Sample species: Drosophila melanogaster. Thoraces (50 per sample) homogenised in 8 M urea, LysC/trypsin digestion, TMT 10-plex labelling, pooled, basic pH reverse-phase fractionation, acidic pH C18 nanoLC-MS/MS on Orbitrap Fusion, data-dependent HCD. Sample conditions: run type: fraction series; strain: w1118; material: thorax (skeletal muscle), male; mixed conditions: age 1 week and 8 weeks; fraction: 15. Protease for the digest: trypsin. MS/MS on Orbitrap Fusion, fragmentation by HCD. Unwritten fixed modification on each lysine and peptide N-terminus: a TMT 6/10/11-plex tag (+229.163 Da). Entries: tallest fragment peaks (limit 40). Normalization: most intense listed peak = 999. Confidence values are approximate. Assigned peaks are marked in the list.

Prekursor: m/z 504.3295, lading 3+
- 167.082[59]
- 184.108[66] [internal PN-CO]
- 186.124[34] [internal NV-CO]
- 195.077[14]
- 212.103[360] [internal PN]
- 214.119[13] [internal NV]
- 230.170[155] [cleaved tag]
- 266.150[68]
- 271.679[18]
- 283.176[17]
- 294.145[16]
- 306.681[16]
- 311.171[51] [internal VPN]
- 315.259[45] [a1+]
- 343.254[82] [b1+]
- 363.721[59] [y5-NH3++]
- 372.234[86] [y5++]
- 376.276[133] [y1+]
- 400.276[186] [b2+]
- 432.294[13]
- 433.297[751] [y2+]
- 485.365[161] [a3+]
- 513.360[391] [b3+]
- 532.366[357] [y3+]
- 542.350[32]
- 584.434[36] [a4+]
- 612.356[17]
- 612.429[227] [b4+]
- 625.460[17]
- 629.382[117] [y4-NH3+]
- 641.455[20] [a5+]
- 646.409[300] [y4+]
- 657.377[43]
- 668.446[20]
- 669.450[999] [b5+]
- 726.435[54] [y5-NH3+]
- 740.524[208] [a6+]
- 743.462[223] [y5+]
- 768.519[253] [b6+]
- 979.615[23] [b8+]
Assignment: IGIVGVPNVGK (confidence 99%)
Calculated monoisotopic mass: 1509.9648 Da
Precursor error: +1.2 ppm
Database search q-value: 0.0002
Precursor neutral mass: 1509.967 Da
Order taken from the database: none